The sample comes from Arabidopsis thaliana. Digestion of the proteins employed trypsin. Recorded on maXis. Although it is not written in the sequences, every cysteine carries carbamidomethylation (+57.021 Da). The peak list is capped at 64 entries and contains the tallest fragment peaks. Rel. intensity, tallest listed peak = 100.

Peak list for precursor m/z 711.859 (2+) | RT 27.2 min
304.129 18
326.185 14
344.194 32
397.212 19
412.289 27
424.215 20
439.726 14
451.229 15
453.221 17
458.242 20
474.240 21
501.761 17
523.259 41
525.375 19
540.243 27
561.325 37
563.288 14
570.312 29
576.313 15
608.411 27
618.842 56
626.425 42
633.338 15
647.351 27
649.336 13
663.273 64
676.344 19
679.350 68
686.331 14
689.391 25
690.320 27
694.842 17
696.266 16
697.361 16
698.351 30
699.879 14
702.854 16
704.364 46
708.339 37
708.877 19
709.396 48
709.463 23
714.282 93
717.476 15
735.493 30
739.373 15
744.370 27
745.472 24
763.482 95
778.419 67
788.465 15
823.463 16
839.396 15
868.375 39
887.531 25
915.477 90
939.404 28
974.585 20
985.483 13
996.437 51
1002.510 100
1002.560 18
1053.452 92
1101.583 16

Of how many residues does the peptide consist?
12 residues in total.

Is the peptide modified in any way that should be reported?
Negative.

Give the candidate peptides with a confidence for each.
  ASYVSHVNNYLR (prob. 0.99)

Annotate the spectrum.
b3-H2O 304.129, y7++ 458.242, y8++ 501.761, y11++ 676.344, y5 679.350, precursor-H2O++ 702.854, b7 744.370, y6 778.419, y7 915.477, y8-NH3 985.483, y8 1002.510, y9 1101.583

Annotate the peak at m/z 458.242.
mz=458.242; ion=y7++; description=the last 7 residues (HVNNYLR), charge 2+

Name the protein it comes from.
Fimbrin-5 (FIM5, Q9FKI0), residues 126 to 137; it is shared, with other genes numbering 2.